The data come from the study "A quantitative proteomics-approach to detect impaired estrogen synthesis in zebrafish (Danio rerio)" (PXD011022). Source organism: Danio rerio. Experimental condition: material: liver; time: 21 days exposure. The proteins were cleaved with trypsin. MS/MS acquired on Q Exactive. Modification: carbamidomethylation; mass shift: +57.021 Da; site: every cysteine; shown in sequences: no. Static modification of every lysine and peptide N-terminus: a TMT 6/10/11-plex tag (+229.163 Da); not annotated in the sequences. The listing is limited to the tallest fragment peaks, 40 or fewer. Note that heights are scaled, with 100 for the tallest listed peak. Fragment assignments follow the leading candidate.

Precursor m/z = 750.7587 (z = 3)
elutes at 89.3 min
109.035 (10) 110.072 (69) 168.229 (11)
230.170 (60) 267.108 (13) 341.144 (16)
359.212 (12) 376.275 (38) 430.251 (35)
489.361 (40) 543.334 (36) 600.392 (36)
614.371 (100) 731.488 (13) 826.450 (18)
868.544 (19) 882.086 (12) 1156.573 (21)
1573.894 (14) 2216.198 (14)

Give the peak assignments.
376.275 -> y1 +K; 489.361 -> y2 +L; 731.488 -> y4 +EL; 868.544 -> y5 +H; 359.212 -> b1 +E; 430.251 -> b2 +A; 543.334 -> b3 +I; 614.371 -> b4 +A; 826.450 -> b6 +PD; 1156.573 -> b9 +QSD; 267.108 -> HE internal; 341.144 -> PDQ internal; 110.072 -> imm(H); 230.170 -> cleaved tag

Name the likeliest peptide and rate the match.
EAIAPDQSDLLHELLK
ID confidence: almost certain, 99%
Could also be: none

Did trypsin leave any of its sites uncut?
There are none.

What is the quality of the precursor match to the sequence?
The deviation from the calculated m/z of 750.7630 is -5.8 ppm.

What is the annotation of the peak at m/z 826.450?
The annotation at m/z 826.450 is b6, which stands for the first 6 residues (EAIAPD), charge 1+.

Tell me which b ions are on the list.
b1, b2, b3, b4, b6 and b9.